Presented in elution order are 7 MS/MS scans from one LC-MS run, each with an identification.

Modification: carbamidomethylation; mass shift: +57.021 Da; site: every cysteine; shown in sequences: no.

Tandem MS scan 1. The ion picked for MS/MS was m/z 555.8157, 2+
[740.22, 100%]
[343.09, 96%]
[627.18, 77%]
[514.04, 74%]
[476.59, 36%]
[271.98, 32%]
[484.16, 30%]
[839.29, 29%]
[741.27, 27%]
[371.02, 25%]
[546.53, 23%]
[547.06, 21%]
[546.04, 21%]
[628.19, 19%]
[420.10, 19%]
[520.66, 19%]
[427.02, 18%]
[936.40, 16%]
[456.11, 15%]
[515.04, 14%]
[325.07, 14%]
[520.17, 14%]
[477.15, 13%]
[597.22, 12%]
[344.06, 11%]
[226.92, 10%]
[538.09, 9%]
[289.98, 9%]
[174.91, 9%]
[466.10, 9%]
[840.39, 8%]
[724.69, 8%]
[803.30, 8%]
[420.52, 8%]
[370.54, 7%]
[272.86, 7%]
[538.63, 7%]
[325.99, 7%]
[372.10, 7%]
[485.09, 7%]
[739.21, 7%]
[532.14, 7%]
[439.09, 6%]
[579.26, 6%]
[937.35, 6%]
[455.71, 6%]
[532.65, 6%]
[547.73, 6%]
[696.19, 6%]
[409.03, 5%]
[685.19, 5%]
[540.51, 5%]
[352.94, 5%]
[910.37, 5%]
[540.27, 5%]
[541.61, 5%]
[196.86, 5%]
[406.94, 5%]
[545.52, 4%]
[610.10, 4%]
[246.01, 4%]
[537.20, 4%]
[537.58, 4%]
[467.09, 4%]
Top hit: SALVLISHDR (prob. 0.99)
Error: -2.2 ppm
Annotation: 174.91 is y1 | 289.98 is y2 | 427.02 is y3 | 514.04 is y4 | 627.18 is y5 | 740.22 is y6 | 370.54 is y6^2 | 839.29 is y7 | 420.10 is y7^2 | 476.59 is y8^2 | 271.98 is b3 | 371.02 is b4 | 484.16 is b5 | 597.22 is b6 | 936.40 is b9 | 409.03 is y3-H2O | 610.10 is y5-NH3 | 466.10 is b5-H2O | 579.26 is b6-H2O | 803.30 is b8-H2O | 343.09 is a4 | 456.11 is a5 | 546.53 is p-H2O^2 | 372.10 is b4 M+1 | 485.09 is b5 M+1 | 515.04 is y4 M+1 | 628.19 is y5 M+1 | 741.27 is y6 M+1 | 840.39 is y7 M+1 | 937.35 is b9 M+1

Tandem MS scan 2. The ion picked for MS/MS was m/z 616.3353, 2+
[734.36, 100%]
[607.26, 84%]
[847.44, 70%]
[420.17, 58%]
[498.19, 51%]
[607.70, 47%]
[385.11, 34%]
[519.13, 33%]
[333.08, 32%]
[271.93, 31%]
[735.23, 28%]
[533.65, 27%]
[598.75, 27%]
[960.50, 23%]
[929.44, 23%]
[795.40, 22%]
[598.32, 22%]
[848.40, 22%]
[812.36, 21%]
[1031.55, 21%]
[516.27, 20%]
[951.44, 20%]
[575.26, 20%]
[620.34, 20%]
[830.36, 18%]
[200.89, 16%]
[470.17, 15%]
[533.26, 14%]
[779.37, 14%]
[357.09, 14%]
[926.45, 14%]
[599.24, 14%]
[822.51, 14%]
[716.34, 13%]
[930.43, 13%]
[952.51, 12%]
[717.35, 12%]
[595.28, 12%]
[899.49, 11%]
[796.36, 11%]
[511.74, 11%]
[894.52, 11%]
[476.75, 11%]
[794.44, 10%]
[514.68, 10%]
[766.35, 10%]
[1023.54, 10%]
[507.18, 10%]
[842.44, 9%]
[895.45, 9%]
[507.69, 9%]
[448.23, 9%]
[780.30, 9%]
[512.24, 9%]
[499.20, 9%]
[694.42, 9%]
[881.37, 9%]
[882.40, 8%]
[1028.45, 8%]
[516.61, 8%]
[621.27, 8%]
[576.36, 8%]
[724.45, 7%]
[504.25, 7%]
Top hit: AEALLNTVSGTR (prob. 0.99)
Error: -0.6 ppm
Annotation: 333.08 is y3 | 420.17 is y4 | 519.13 is y5 | 620.34 is y6 | 734.36 is y7 | 847.44 is y8 | 960.50 is y9 | 1031.55 is y10 | 516.27 is y10^2 | 200.89 is b2 | 271.93 is b3 | 385.11 is b4 | 498.19 is b5 | 812.36 is b8 | 899.49 is b9 | 716.34 is y7-H2O | 830.36 is y8-NH3 | 595.28 is b6-NH3 | 794.44 is b8-H2O | 795.40 is b8-NH3 | 881.37 is b9-H2O | 357.09 is a4 | 470.17 is a5 | 607.26 is p-H2O^2 | 499.20 is b5 M+1 | 621.27 is y6 M+1 | 735.23 is y7 M+1 | 796.36 is b8-NH3 M+1 | 848.40 is y8 M+1

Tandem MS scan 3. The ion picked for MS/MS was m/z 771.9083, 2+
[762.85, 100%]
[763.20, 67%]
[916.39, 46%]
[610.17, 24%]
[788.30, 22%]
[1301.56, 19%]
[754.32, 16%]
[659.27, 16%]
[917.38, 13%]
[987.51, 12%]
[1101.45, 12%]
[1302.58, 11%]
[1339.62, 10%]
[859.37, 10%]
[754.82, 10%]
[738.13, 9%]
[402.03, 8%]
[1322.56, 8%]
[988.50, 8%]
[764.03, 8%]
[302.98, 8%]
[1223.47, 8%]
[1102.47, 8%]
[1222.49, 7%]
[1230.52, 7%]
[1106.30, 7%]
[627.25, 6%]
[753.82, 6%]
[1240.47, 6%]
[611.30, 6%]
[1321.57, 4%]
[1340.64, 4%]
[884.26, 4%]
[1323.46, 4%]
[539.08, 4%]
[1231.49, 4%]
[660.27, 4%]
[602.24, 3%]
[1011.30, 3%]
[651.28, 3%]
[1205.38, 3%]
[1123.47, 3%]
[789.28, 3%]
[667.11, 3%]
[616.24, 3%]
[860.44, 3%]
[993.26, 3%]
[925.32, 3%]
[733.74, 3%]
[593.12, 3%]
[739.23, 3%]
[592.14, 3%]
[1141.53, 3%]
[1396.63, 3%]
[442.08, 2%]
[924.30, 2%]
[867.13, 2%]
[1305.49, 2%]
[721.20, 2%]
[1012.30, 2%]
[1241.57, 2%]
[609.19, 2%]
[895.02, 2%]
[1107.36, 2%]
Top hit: QIAENAGAEGSIVVGK (prob. 0.98)
Error: -1.9 ppm
Annotation: 302.98 is y3 | 402.03 is y4 | 602.24 is y6 | 659.27 is y7 | 788.30 is y8 | 859.37 is y9 | 916.39 is y10 | 987.51 is y11 | 1101.45 is y12 | 1230.52 is y13 | 1301.56 is y14 | 651.28 is y14^2 | 442.08 is b4 | 627.25 is b6 | 884.26 is b9 | 1141.53 is b12 | 1240.47 is b13 | 1339.62 is b14 | 539.08 is b5-NH3 | 609.19 is b6-H2O | 610.17 is b6-NH3 | 667.11 is b7-NH3 | 738.13 is b8-NH3 | 924.30 is b10-NH3 | 1011.30 is b11-NH3 | 1123.47 is b12-H2O | 1222.49 is b13-H2O | 1223.47 is b13-NH3 | 1321.57 is b14-H2O | 1322.56 is b14-NH3 | 762.85 is p-H2O^2 | 611.30 is b6-NH3 M+1 | 660.27 is y7 M+1 | 739.23 is b8-NH3 M+1 | 789.28 is y8 M+1 | 860.44 is y9 M+1 | 917.38 is y10 M+1 | 988.50 is y11 M+1 | 1012.30 is b11-NH3 M+1 | 1102.47 is y12 M+1 | 1231.49 is y13 M+1 | 1241.57 is b13 M+1 | 1302.58 is y14 M+1 | 1323.46 is b14-NH3 M+1 | 1340.64 is b14 M+1

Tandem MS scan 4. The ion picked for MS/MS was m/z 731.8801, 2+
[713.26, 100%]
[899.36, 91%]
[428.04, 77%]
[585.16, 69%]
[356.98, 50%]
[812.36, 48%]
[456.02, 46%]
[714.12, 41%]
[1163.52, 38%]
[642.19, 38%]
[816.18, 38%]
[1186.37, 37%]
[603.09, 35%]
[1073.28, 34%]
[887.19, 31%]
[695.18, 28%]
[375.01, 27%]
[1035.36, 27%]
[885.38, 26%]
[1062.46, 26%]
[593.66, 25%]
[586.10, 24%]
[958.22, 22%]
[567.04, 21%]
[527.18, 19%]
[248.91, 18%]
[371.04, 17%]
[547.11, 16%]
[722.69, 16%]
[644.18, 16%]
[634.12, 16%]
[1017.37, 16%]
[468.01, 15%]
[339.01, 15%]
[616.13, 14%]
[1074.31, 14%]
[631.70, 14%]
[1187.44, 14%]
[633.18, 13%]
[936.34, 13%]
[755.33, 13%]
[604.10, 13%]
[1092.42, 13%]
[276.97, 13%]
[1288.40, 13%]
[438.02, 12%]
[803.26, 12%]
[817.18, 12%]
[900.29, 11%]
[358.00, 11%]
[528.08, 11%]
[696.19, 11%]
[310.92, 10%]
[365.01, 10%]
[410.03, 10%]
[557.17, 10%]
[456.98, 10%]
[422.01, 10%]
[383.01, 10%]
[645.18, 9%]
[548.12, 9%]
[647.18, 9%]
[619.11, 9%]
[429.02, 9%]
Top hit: EAVTYSGLDVGPVR (prob. 0.99)
Error: -0.5 ppm
Annotation: 371.04 is y3 | 428.04 is y4 | 527.18 is y5 | 642.19 is y6 | 755.33 is y7 | 812.36 is y8 | 899.36 is y9 | 1062.46 is y10 | 1163.52 is y11 | 631.70 is y12^2 | 936.34 is b9 | 1035.36 is b10 | 1092.42 is b11 | 1288.40 is b13 | 383.01 is b4-H2O | 633.18 is b6-H2O | 803.26 is b8-H2O | 1017.37 is b10-H2O | 722.69 is p-H2O^2 | 429.02 is y4 M+1 | 900.29 is y9 M+1

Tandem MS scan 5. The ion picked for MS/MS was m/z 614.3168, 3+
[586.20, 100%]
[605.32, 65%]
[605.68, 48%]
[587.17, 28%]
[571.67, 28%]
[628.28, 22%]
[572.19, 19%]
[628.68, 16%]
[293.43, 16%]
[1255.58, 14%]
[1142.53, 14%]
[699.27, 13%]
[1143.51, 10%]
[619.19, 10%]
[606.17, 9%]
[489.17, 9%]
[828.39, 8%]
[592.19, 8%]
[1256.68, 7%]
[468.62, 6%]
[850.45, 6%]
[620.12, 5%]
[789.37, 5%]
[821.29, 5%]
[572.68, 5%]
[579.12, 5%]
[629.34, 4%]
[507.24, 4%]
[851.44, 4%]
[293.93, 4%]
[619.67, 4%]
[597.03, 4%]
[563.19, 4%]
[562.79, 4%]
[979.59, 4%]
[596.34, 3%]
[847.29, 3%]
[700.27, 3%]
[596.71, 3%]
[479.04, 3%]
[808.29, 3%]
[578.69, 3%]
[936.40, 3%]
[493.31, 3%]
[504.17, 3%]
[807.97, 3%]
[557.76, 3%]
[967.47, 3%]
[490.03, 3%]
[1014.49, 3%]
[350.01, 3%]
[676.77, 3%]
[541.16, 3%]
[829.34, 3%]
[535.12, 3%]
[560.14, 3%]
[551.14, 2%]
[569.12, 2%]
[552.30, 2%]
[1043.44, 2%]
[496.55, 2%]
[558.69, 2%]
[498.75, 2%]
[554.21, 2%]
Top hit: VWHLSNIYEIPGQER (prob. 0.90)
Error: +1.0 ppm
Annotation: 489.17 is y4 | 586.20 is y5 | 699.27 is y6 | 828.39 is y7 | 850.45 is b7 | 507.24 is b8^2 | 1142.53 is b9 | 571.67 is b9^2 | 1255.58 is b10 | 628.28 is b10^2 | 676.77 is b11^2 | 605.32 is b5-H2O | 619.19 is b10-H2O^2 | 490.03 is y4 M+1 | 587.17 is y5 M+1 | 700.27 is y6 M+1 | 829.34 is y7 M+1 | 1143.51 is b9 M+1 | 1256.68 is b10 M+1

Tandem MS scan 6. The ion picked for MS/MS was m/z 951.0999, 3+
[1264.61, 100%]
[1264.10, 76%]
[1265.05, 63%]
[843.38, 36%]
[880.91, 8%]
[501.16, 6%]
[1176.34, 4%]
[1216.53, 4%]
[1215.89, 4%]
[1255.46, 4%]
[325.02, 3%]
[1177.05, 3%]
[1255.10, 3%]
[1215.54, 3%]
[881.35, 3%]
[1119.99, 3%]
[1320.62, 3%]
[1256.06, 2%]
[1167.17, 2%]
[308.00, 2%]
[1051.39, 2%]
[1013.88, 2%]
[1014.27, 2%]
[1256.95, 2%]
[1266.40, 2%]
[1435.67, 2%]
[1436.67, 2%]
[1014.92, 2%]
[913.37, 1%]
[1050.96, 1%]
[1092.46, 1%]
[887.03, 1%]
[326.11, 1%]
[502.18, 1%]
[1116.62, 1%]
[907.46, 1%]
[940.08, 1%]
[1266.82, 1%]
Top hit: NPIPPTMWSYNDAVQDDKYDPDAAK (prob. 0.90)
Error: -1.0 ppm
Annotation: 1435.67 is y13 | 1051.39 is y18^2 | 1264.10 is y22^2 | 843.38 is y22^3 | 1320.62 is y23^2 | 880.91 is y23^3 | 325.02 is b3 | 1176.34 is b20^2 | 1255.10 is y22-H2O^2 | 1436.67 is y13 M+1

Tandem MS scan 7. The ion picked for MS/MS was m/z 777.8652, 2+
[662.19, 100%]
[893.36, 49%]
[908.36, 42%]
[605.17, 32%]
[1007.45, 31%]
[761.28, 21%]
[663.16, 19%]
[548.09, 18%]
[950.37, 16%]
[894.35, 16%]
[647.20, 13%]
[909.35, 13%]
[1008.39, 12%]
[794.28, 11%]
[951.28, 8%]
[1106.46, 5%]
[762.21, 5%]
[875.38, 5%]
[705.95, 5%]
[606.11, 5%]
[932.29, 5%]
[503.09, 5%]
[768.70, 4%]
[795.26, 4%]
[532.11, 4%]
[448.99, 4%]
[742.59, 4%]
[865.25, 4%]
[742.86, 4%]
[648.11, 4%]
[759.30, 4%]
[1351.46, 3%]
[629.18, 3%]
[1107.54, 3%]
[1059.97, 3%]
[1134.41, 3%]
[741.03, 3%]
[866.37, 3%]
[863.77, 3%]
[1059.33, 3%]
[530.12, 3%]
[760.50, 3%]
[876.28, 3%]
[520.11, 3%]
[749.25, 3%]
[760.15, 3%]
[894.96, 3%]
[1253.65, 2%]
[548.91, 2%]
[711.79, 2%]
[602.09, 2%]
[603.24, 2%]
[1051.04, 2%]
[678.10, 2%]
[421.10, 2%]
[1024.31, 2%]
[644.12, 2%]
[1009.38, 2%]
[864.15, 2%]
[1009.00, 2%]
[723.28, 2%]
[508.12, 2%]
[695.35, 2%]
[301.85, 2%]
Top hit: DGEFVVFVGPSGCGK (prob. 0.99)
Error: -1.7 ppm
Annotation: 508.12 is y5 | 605.17 is y6 | 662.19 is y7 | 761.28 is y8 | 908.36 is y9 | 1007.45 is y10 | 1253.65 is y12 | 448.99 is b4 | 548.09 is b5 | 647.20 is b6 | 794.28 is b7 | 893.36 is b8 | 950.37 is b9 | 1134.41 is b11 | 1351.46 is b13 | 644.12 is y7-H2O | 530.12 is b5-H2O | 629.18 is b6-H2O | 875.38 is b8-H2O | 932.29 is b9-H2O | 520.11 is a5 | 548.91 is b5 M+1 | 606.11 is y6 M+1 | 648.11 is b6 M+1 | 663.16 is y7 M+1 | 762.21 is y8 M+1 | 795.26 is b7 M+1 | 876.28 is b8-H2O M+1 | 894.35 is b8 M+1 | 909.35 is y9 M+1 | 951.28 is b9 M+1 | 1008.39 is y10 M+1

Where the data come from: Taxonomy: Rhizobium cf. leguminosarum. The sample: material: whole cell lysate; treatment: sulfoquinovose. The proteins were cleaved with trypsin. Fragmentation by CID; spectra measured on LTQ Orbitrap Elite. Fragment masses are of low resolution, good to about 0.5 m/z.